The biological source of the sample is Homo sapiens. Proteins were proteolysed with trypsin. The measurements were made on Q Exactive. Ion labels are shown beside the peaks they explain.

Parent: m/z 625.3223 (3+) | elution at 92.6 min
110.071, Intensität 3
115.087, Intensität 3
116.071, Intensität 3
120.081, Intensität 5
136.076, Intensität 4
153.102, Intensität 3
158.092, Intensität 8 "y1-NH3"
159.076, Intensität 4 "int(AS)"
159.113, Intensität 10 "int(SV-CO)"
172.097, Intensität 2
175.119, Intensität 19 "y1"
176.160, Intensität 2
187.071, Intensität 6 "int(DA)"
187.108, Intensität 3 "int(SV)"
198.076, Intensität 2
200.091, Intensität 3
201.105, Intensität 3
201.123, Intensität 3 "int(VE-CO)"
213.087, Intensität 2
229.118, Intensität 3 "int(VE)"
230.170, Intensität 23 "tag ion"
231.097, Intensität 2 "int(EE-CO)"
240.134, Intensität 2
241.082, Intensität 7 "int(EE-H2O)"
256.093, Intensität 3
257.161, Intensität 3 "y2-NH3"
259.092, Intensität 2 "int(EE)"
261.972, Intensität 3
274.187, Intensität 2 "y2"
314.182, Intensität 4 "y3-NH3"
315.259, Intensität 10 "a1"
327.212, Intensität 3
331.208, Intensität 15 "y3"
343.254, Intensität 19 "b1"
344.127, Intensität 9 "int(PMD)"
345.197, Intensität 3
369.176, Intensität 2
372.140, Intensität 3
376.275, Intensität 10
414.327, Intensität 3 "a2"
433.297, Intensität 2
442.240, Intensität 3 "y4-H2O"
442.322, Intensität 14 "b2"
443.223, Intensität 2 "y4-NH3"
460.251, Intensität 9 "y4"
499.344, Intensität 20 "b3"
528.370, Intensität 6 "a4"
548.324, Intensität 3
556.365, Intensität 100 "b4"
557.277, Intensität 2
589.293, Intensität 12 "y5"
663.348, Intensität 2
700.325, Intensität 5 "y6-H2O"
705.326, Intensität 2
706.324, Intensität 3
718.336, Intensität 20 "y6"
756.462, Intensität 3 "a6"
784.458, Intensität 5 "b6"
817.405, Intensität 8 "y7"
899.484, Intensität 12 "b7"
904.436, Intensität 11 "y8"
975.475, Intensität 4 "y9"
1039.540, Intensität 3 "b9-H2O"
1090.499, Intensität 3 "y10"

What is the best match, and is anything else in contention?
(+229.16)-LVGGPMDASVEEEGVR
Confidence in the match: almost certain
Other contenders: none found

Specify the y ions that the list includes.
y1, y2, y3, y4, y5, y6, y7, y8, y9 and y10.

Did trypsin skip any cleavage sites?
No, none.

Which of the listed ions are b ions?
b1, b2, b3, b4, b6 and b7.